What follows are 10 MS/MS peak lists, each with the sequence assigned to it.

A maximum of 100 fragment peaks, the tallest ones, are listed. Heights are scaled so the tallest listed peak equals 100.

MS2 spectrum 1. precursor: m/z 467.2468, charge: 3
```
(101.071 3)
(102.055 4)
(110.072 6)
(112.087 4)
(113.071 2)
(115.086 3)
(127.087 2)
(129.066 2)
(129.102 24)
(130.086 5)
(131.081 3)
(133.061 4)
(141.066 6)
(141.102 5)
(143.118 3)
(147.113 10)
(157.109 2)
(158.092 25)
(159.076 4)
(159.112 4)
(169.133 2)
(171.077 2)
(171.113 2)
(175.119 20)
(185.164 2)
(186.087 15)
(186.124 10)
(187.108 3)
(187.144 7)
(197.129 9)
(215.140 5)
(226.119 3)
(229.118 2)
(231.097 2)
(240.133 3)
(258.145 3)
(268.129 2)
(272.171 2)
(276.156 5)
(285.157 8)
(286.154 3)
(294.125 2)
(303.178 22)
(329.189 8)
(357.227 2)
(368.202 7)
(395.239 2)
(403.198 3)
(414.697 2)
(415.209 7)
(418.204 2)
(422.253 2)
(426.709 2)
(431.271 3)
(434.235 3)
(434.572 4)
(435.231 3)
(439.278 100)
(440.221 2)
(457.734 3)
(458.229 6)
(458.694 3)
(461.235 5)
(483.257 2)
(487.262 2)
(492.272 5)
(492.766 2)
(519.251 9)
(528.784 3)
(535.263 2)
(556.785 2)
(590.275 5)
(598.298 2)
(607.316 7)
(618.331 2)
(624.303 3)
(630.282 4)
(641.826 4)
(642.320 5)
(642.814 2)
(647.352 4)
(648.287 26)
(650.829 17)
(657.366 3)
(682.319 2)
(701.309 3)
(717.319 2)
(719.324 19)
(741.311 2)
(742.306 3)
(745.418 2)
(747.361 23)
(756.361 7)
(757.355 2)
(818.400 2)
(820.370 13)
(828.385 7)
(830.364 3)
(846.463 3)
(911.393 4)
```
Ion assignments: {"147.113": "y1 +K", "276.156": "y2 +E", "745.418": "y6", "846.463": "y7 +T", "492.272": "y8++ +H", "556.785": "y9++ +E", "607.316": "y10++ +T", "650.829": "y11++ +S", "187.108": "b2 +VS", "129.102": "y1-H2O", "130.086": "y1-NH3", "258.145": "y2-H2O", "483.257": "y8-H2O++", "598.298": "y10-H2O++", "641.826": "y11-H2O++", "642.320": "y11-NH3++", "159.112": "a2", "461.235": "p-H2O+++", "102.055": "Imm-E", "110.072": "Imm-H"}
Possible peptides:
- VSTEHTNNKIEK	90%
Modifications: none; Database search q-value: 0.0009; Species: Homo sapiens; Order taken from the database: N7-I10

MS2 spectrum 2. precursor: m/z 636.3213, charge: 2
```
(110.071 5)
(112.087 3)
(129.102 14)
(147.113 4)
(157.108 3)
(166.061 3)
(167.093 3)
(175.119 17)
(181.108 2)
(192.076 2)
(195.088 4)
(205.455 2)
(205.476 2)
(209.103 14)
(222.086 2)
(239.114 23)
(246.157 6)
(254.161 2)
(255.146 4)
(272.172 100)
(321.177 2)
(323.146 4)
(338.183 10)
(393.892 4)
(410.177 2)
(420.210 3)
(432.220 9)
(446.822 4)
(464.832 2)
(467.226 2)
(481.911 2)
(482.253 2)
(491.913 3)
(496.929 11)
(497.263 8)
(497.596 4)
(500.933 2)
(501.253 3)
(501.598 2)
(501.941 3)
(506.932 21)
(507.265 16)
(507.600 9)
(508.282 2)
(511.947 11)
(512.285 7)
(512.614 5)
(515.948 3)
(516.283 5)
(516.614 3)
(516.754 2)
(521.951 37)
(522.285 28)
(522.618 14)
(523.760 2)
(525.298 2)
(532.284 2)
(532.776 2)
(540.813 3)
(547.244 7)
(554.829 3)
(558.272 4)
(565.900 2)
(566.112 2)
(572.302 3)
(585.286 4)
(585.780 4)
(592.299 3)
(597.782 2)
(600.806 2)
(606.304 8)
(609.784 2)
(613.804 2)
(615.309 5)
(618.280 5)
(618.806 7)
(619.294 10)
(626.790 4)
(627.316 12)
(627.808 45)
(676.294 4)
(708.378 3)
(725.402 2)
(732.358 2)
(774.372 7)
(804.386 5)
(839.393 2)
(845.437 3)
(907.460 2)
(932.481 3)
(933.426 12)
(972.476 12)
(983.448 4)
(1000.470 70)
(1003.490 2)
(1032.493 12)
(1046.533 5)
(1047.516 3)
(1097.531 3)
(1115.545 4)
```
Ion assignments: {"175.119": "y1 +R", "272.172": "y2 +P", "725.402": "y6", "600.806": "y10++", "209.103": "b2 +AH", "323.146": "b3 +N", "410.177": "b4 +S", "547.244": "b5 +H", "618.280": "b6 +A", "774.372": "b7 +R", "1000.470": "b9 +PE", "1097.531": "b10 +P", "157.108": "y1-H2O", "254.161": "y2-H2O", "255.146": "y2-NH3", "708.378": "y6-NH3", "845.437": "y7-NH3", "932.481": "y8-NH3", "1046.533": "y9-NH3", "523.760": "y9-NH3++", "592.299": "y10-NH3++", "983.448": "b9-NH3", "181.108": "a2", "972.476": "a9", "627.316": "p-H2O++", "627.808": "p-NH3++", "110.071": "Imm-H", "112.087": "Imm-R-NH3"}
Possible peptides:
- AHNSHARPEPR	99%
Modifications: none; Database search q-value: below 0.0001; Species: Homo sapiens; Order taken from the database: P8-E9

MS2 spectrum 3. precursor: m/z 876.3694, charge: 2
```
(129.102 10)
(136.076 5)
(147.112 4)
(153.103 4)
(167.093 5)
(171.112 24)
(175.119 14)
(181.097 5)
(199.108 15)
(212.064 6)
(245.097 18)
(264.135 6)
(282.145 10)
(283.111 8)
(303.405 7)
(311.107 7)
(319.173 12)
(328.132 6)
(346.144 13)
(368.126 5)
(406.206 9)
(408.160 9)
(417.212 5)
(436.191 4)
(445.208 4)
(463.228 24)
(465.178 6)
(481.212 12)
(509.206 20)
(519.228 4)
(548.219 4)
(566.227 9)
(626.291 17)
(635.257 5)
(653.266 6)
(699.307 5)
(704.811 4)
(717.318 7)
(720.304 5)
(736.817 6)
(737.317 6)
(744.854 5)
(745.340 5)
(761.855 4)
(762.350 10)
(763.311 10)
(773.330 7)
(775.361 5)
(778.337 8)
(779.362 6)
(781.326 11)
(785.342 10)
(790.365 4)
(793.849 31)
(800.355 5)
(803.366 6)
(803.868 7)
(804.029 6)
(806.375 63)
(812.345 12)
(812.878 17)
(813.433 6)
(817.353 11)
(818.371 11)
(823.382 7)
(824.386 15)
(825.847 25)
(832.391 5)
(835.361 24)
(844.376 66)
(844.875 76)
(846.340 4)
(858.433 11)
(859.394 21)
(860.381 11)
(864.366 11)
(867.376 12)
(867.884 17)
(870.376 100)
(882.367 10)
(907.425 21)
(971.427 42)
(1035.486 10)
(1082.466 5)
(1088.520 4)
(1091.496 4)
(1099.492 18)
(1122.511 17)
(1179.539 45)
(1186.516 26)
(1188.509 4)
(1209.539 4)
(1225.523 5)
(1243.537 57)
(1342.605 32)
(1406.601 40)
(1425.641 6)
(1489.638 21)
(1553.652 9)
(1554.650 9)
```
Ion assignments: {"175.119": "y1 +R", "319.173": "y3 +GS", "406.206": "y4 +S", "463.228": "y5 +G", "626.291": "y6 +Y", "773.330": "y7 +M(+15.99)", "870.376": "y8 +P", "971.427": "y9 +T", "1099.492": "y10 +Q", "1186.516": "y11 +S", "1243.537": "y12 +G", "1406.601": "y13 +Y", "1553.652": "y14 +M(+15.99)", "825.847": "y15++ +P", "199.108": "b2 +TP", "346.144": "b3 +M(+15.99)", "509.206": "b4 +Y", "566.227": "b5 +G", "653.266": "b6 +S", "781.326": "b7 +Q", "882.367": "b8 +T", "806.375": "y8-CH4SO", "907.425": "y9-CH4SO", "1035.486": "y10-CH4SO", "1082.466": "y10-NH3", "1179.539": "y12-CH4SO", "1225.523": "y12-H2O", "1342.605": "y13-CH4SO", "1489.638": "y14-CH4SO", "793.849": "y15-CH4SO++", "181.097": "b2-H2O", "282.145": "b3-CH4SO", "328.132": "b3-H2O", "445.208": "b4-CH4SO", "548.219": "b5-H2O", "635.257": "b6-H2O", "717.318": "b7-CH4SO", "763.311": "b7-H2O", "818.371": "b8-CH4SO", "864.366": "b8-H2O", "171.112": "a2", "481.212": "a4", "844.376": "p-CH4SO++", "867.376": "p-H2O++", "245.097": "internal-PM(+15.99)", "283.111": "internal-M(+15.99)Y-CO", "311.107": "internal-M(+15.99)Y", "368.126": "internal-M(+15.99)YG", "408.160": "internal-PM(+15.99)Y", "465.178": "internal-PM(+15.99)YG", "136.076": "Imm-Y", "844.875": "p-CH4SO++ M+1", "867.884": "p-H2O++ M+1", "1554.650": "y14 M+1"}
Possible peptides:
- TPM(+15.99)YGSQTPM(+15.99)YGSGSR	99%
Modifications: oxidation on M3 and oxidation on M10; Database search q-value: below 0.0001; Species: Homo sapiens; Order taken from the database: G14-S15

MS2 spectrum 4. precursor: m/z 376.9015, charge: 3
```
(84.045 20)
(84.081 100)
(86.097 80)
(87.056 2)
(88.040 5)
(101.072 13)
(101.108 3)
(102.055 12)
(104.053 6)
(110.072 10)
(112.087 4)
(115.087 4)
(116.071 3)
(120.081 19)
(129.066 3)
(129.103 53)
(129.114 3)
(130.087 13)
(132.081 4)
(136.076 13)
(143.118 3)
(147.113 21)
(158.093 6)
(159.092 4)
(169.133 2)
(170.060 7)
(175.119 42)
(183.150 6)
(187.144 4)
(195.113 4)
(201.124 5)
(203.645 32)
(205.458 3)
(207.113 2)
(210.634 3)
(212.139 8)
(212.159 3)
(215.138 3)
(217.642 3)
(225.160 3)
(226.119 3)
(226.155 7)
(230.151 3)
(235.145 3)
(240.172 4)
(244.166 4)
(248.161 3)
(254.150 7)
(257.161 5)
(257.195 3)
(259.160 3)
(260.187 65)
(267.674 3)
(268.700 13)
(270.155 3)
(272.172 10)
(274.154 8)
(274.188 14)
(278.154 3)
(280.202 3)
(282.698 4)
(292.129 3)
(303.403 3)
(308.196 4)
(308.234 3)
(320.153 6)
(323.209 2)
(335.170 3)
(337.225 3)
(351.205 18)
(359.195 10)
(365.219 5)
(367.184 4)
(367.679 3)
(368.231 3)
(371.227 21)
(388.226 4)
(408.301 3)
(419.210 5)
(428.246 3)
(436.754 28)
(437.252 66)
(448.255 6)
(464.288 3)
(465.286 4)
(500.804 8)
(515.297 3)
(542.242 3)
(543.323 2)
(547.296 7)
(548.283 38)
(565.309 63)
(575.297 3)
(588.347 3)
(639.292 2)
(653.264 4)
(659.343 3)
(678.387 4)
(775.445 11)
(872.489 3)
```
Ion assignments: {"175.119": "y1 +R", "274.188": "y2 +V", "437.252": "y3 +Y", "565.309": "y4 +Q", "678.387": "y5 +I", "775.445": "y6 +P", "388.226": "y6++", "872.489": "y7 +P", "436.754": "y7++", "500.804": "y8++ +K", "257.195": "b2 +KK", "129.103": "b2++", "226.155": "b4++ +PP", "282.698": "b5++ +I", "158.093": "y1-NH3", "257.161": "y2-NH3", "547.296": "y4-H2O", "548.283": "y4-NH3", "428.246": "y7-NH3++", "240.172": "b2-NH3", "337.225": "b3-NH3", "217.642": "b4-NH3++", "101.108": "a1", "371.227": "p-NH3+++", "195.113": "internal-PP", "292.129": "internal-QY", "308.196": "internal-PPI", "323.209": "internal-KPP", "84.045": "Imm-Q-NH3", "84.081": "Imm-K-NH3", "86.097": "Imm-L/I", "101.072": "Imm-Q", "112.087": "Imm-R-NH3", "129.114": "Imm-R", "136.076": "Imm-Y"}
Possible peptides:
- KKPPIQYVR	99%
Modifications: none; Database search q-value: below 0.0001; Species: Homo sapiens; Order taken from the database: none

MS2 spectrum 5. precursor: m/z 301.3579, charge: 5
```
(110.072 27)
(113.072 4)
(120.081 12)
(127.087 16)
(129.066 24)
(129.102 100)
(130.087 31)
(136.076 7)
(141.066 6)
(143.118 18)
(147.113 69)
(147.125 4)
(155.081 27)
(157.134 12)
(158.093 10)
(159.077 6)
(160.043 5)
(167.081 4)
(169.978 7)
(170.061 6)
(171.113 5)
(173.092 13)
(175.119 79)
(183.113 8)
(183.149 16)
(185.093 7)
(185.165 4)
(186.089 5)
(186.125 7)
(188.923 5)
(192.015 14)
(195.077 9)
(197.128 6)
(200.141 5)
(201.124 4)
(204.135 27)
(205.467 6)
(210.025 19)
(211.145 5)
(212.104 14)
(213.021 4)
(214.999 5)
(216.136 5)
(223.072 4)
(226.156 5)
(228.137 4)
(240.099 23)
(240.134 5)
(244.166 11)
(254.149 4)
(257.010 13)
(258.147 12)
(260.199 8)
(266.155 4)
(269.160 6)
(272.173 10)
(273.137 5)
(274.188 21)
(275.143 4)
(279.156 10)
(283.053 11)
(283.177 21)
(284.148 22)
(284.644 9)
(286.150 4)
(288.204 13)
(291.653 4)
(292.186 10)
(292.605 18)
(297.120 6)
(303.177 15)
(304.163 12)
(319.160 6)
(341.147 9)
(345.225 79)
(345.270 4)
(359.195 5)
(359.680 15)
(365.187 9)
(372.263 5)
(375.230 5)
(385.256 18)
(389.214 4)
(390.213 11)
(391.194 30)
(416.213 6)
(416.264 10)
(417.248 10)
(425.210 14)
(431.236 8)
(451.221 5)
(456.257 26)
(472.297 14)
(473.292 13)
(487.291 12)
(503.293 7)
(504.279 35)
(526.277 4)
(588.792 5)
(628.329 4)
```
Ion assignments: {"175.119": "y1 +R", "274.188": "y2 +V", "389.214": "y3 +D", "526.277": "y4 +H", "451.221": "y7++ +HHT", "588.792": "y9++ +FQ", "425.210": "y10+++ +P", "158.093": "y1-NH3", "456.257": "b4-H2O", "110.072": "Imm-H", "120.081": "Imm-F"}
Possible peptides:
- TKPFQHHTHDVR	99%
Modifications: none; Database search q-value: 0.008; Species: Homo sapiens; Order taken from the database: T1-K2, F4-Q5, H6-T8

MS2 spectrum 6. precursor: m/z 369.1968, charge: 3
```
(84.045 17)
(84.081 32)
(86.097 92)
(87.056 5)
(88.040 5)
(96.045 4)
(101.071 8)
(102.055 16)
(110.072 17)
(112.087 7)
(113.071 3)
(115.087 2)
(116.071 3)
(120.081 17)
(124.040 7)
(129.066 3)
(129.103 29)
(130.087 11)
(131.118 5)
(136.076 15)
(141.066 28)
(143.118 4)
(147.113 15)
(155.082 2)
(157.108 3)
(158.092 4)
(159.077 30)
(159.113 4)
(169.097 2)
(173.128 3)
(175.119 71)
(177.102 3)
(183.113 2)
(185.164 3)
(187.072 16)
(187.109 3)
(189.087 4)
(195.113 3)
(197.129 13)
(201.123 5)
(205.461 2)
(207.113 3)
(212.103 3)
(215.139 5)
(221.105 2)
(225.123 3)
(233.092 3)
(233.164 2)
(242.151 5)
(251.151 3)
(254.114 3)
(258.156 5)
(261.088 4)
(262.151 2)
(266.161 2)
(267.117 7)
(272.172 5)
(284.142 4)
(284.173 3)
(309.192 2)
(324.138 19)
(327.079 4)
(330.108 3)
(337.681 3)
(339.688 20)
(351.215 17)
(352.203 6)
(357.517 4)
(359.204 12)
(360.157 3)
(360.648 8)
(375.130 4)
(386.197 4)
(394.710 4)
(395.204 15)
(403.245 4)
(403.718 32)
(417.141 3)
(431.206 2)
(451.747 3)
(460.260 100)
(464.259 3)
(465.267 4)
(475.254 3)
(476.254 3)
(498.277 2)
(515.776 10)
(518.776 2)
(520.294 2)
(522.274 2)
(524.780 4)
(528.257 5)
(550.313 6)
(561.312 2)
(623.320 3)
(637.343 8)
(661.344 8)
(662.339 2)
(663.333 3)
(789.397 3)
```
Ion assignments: {"175.119": "y1 +R", "262.151": "y2 +S", "359.204": "y3 +P", "258.156": "y4++ +R", "339.688": "y5++ +Y", "403.718": "y6++ +Q", "460.260": "y7++ +L", "524.780": "y8++ +E", "187.072": "b2 +GE", "157.108": "y1-H2O", "158.092": "y1-NH3", "498.277": "y4-NH3", "661.344": "y5-NH3", "789.397": "y6-NH3", "394.710": "y6-H2O++", "395.204": "y6-NH3++", "451.747": "y7-NH3++", "515.776": "y8-H2O++", "159.077": "a2", "242.151": "internal-LQ", "561.312": "internal-LQYR", "84.045": "Imm-E-H2O", "86.097": "Imm-L/I", "101.071": "Imm-Q", "102.055": "Imm-E", "112.087": "Imm-R-NH3", "136.076": "Imm-Y"}
Possible peptides:
- GELQYRPSR	99%
Modifications: none; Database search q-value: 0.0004; Species: Homo sapiens; Order taken from the database: none

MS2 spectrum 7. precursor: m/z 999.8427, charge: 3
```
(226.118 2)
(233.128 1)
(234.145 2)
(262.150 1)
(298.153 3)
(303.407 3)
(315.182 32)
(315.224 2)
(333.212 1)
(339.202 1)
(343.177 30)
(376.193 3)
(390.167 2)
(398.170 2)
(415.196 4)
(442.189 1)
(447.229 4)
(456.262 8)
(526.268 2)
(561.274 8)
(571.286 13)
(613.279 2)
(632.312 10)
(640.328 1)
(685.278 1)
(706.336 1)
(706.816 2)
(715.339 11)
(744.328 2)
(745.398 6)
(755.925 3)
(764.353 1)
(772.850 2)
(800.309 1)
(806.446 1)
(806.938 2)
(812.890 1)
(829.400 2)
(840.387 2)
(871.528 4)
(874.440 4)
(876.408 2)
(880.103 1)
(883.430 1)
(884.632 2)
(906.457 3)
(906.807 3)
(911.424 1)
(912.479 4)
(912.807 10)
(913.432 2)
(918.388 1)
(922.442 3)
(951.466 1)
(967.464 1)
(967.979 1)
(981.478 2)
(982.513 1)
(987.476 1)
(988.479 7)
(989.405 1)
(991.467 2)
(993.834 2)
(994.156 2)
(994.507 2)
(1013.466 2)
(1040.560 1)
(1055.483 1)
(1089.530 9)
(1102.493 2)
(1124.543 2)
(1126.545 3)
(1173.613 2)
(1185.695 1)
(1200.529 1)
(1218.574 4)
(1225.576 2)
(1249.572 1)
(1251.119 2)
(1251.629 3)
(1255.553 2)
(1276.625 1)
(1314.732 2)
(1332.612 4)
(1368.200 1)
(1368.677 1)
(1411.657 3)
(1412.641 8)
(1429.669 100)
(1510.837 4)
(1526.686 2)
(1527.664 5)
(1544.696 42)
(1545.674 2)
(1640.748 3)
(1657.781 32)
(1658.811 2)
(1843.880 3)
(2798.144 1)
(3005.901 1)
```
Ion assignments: {"234.145": "y2 +SK", "333.212": "y3 +V", "871.528": "y9", "1185.695": "y12 +GKE", "1314.732": "y13 +E", "1510.837": "y15 +PV", "755.925": "y15++", "806.446": "y16++ +T", "1040.560": "y20++", "1173.613": "y22++ +HE", "1368.200": "y25++ +PYE", "912.479": "y25+++", "989.405": "b8", "1102.493": "b9 +L", "1249.572": "b10 +F", "744.328": "b12++ +HT", "1276.625": "b23++", "1055.483": "b18-NH3++", "993.834": "p-H2O+++", "994.156": "p-NH3+++", "912.807": "y25+++ M+1"}
Possible peptides:
- FDPYEHEALFHTPVEGKEPGTVALVSK	90%
Modifications: none; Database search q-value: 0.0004; Species: Homo sapiens; Order taken from the database: F1-D2, P3-E5, H6-E7, P13-V14, G16-E18, P19-A23, S26-K27

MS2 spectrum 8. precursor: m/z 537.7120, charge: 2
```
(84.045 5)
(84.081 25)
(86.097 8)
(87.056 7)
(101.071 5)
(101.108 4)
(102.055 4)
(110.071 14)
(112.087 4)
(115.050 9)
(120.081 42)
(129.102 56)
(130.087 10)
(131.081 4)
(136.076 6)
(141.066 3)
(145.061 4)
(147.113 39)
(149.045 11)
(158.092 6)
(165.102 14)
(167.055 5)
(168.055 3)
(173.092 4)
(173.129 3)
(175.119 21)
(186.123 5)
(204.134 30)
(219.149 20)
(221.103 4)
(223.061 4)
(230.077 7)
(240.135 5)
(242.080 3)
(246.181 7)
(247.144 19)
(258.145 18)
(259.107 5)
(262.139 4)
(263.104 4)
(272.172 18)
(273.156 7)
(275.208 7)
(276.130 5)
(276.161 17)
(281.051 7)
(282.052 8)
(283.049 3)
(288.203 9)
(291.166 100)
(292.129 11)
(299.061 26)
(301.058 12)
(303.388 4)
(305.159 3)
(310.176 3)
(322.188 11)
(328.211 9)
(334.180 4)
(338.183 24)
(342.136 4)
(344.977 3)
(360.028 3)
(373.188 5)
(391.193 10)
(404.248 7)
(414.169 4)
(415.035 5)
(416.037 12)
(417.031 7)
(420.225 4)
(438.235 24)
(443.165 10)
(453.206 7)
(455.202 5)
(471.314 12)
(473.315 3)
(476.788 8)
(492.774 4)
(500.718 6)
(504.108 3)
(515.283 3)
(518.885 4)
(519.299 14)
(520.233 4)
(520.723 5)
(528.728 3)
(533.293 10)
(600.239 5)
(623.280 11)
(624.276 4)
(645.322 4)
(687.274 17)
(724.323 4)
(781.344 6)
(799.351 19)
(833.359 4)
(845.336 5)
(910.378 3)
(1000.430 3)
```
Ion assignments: {"175.119": "y1 +R", "338.183": "y2 +Y", "453.206": "y3 +D", "600.239": "y4 +M(+15.99)", "687.274": "y5 +S", "845.336": "y7 +GT", "115.050": "b2 +GG", "230.077": "b3 +D", "158.092": "y1-NH3", "623.280": "y5-CH4SO", "724.323": "y6-CH4SO", "781.344": "y7-CH4SO", "414.169": "y7-H2O++", "87.056": "a2", "112.087": "Imm-R-NH3", "136.076": "Imm-Y"}
Possible peptides:
- GGDGTSM(+15.99)DYR	90%
Modifications: oxidation on M7; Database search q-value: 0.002; Species: Homo sapiens; Order taken from the database: G4-T5

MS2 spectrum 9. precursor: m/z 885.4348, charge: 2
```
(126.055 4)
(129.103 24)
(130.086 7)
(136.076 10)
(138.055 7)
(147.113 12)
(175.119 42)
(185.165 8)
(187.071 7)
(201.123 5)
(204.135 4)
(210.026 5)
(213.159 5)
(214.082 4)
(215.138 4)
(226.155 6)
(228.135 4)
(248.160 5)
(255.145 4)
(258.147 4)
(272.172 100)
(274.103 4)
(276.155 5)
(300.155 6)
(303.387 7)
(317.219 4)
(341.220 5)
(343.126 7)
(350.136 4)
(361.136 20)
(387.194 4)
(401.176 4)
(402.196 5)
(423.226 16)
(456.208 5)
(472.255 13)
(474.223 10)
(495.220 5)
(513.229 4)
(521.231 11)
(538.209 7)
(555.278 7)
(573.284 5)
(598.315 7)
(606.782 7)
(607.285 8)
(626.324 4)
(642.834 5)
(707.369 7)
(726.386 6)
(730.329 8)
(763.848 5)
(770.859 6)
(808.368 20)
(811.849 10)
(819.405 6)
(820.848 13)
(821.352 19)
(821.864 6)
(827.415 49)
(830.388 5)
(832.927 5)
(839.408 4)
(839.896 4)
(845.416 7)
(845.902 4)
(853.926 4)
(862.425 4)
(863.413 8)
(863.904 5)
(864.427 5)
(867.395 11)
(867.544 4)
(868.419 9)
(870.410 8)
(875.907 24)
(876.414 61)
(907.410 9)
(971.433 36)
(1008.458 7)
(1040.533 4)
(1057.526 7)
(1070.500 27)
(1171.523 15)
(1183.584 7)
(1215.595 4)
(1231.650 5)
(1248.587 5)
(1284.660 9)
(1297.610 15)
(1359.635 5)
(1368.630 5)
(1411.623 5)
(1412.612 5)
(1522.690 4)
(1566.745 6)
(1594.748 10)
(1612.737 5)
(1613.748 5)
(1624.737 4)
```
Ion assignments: {"147.113": "y1 +K", "248.160": "y2 +T", "555.278": "y5 +SGY", "626.324": "y6 +A", "1040.533": "y10", "1613.748": "y15", "401.176": "b3 +RED", "730.329": "b6 +TLD", "1057.526": "b9 +VEV", "1215.595": "b11 +SA", "1359.635": "b13 +SG", "1522.690": "b14 +Y", "129.103": "y1-H2O", "130.086": "y1-NH3", "876.414": "p-H2O++", "136.076": "Imm-Y"}
Possible peptides:
- REDTLDVEVSASGYTK	99%
Modifications: none; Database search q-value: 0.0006; Species: Homo sapiens; Order taken from the database: E2-D3, T4-D6, V7-V9, S12-G13

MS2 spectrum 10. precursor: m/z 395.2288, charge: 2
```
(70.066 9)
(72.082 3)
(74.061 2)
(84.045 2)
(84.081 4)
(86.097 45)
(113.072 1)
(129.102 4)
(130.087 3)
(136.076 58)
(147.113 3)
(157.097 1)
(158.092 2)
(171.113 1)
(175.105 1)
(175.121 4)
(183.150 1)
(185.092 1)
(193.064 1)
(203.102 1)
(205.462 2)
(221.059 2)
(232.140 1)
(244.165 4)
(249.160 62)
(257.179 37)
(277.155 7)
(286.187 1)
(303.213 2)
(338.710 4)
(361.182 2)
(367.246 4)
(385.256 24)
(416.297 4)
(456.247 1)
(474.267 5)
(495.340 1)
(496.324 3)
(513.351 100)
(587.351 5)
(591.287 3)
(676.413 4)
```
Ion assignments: {"175.121": "y1 +R", "232.140": "y2 +G", "361.182": "y3 +E", "474.267": "y4 +I", "587.351": "y5 +I", "203.102": "b2 +TT", "158.092": "y1-NH3", "185.092": "b2-H2O", "74.061": "a1", "175.105": "a2", "84.045": "Imm-E-H2O", "86.097": "Imm-L/I"}
Possible peptides:
- TTIIEGR	90%
Modifications: none; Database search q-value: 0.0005; Species: Homo sapiens; Order taken from the database: none

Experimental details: The origin of the sample is Homo sapiens. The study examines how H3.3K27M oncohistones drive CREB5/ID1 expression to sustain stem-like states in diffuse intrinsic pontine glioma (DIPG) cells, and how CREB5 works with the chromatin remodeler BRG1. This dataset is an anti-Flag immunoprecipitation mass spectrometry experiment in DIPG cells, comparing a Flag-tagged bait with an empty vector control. Proteins were subjected to digestion with trypsin. Instrument: Q Exactive HF (fragmentation by HCD).